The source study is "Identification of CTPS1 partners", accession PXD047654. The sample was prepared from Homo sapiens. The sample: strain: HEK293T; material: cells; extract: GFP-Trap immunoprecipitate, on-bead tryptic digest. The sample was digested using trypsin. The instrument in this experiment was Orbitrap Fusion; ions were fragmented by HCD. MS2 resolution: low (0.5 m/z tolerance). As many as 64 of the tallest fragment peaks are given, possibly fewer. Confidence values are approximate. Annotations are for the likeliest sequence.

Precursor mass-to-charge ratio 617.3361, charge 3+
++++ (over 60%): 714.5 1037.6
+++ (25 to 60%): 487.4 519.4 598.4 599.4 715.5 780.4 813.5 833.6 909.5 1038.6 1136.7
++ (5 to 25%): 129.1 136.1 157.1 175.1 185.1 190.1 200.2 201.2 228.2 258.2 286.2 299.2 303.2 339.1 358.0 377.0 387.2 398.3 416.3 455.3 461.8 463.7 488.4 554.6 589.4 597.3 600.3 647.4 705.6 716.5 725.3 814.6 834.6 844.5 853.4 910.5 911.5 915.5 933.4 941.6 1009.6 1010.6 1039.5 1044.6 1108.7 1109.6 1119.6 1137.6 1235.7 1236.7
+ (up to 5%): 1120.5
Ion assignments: 175.1 [y1]; 303.2 [y2]; 416.3 [y3]; 487.4 [y4]; 714.5 [y6]; 358.0 [y6²⁺]; 813.5 [y7]; 941.6 [y8]; 833.6 [y13²⁺]; 185.1 [b2]; 780.4 [b6]; 909.5 [b7]; 455.3 [b7²⁺]; 1037.6 [b8]; 519.4 [b8²⁺]; 1136.7 [b9]; 1235.7 [b10]; 398.3 [y3-H2O]; 598.4 [y5-NH3]; 599.4 [b5-H2O]; 1119.6 [b9-NH3]; 589.4 [a5]; 157.1 [y1-H2O or a2]; 286.2 [a3 or y2-NH3]; 136.1 [Y immonium]; 488.4 [y4 iso1]; 715.5 [y6 iso1]; 814.6 [y7 iso1]; 910.5 [b7 iso1]; 1038.6 [b8 iso1]; 1120.5 [b9-NH3 iso1]; 1137.6 [b9 iso1]; 1236.7 [b10 iso1]
Likeliest peptide: ALERFYEQVVQAIQR
Certainty: confident, 99%
Close rivals: -
Chemical formula: C83H132N24O24 | Calculated monoisotopic mass: 1848.9846 Da | Share of listed intensity explained: 68% | Bond coverage: 10 of 14 | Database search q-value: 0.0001